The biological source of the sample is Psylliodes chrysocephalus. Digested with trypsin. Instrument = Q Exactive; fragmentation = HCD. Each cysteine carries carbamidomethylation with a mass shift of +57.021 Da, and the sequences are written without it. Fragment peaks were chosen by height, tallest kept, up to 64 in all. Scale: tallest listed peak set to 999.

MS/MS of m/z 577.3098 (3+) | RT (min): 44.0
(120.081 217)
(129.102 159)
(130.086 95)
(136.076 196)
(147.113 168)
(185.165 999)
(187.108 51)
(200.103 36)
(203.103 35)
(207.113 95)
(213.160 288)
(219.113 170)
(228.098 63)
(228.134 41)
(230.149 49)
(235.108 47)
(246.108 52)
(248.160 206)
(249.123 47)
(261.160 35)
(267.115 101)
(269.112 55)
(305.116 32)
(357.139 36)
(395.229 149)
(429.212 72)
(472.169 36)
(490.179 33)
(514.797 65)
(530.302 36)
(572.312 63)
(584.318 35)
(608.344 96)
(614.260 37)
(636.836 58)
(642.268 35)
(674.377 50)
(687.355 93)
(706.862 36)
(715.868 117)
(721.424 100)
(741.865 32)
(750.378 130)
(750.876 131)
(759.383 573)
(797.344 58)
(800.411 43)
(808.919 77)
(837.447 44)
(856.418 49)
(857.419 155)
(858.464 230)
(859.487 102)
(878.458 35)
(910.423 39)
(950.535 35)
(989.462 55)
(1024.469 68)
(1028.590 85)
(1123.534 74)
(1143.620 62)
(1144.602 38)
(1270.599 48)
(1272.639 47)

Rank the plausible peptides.
IVSGTEDGLHLNVFTK (confident)

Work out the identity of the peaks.
147.113 (y1) | 248.160 (y2) | 395.229 (y3) | 608.344 (y5) | 721.424 (y6) | 1028.590 (y9) | 514.797 (y9^2) | 1143.620 (y10) | 572.312 (y10^2) | 636.836 (y11^2) | 687.355 (y12^2) | 715.868 (y13^2) | 759.383 (y14^2) | 808.919 (y15^2) | 213.160 (b2) | 129.102 (y1-H2O) | 130.086 (y1-NH3) | 230.149 (y2-H2O) | 706.862 (y13-H2O^2) | 750.378 (y14-H2O^2) | 750.876 (y14-NH3^2) | 800.411 (y15-NH3^2) | 185.165 (a2) | 187.108 (VS internal) | 228.098 (SGT-H2O internal) | 228.134 (LN internal) | 246.108 (SGT internal) | 249.123 (FT internal) | 120.081 (immonium F)

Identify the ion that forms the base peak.
Assignment for m/z 185.165: a2, i.e. the first 2 residues (IV), charge 1+, minus CO.